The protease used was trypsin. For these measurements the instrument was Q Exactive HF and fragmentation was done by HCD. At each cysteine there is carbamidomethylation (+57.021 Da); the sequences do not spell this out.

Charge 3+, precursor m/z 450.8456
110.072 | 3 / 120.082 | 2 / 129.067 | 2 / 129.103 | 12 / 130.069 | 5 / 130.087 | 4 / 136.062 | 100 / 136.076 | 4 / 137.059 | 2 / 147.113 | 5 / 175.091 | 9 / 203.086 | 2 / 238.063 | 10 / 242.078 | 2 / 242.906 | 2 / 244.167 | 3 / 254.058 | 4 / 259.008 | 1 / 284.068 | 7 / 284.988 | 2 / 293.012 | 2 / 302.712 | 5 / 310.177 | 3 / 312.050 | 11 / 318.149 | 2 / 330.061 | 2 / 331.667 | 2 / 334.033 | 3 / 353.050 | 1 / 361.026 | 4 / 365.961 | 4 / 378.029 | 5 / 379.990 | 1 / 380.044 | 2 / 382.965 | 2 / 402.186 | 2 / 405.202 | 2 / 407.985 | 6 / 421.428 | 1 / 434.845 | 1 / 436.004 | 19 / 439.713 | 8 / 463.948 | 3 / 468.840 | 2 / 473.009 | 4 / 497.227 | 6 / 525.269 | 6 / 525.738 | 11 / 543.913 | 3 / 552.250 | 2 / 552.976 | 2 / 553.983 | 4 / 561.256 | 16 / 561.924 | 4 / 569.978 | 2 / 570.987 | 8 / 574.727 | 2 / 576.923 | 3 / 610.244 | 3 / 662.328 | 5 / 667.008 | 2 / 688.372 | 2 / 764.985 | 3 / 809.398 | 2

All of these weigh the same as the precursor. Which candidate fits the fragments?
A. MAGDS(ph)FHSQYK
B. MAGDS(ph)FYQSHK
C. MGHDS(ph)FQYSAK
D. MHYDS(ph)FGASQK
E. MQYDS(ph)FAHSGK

A fits best.

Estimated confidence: 0.99
Matched peaks: 110.072 -> imm. H; 120.082 -> imm. F; 129.103 -> y1-H2O; 130.087 -> y1-NH3; 136.076 -> imm. Y; 147.113 -> y1; 175.091 -> a2; 203.086 -> b2; 310.177 -> y2; 331.667 -> y5²⁺; 405.202 -> y6²⁺; 439.713 -> y7-H3PO4²⁺; 497.227 -> y8-H3PO4²⁺; 525.269 -> y4; 525.738 -> y9-H3PO4²⁺; 561.256 -> y10-H3PO4²⁺; 574.727 -> y9²⁺; 610.244 -> y10²⁺; 662.328 -> y5; 809.398 -> y6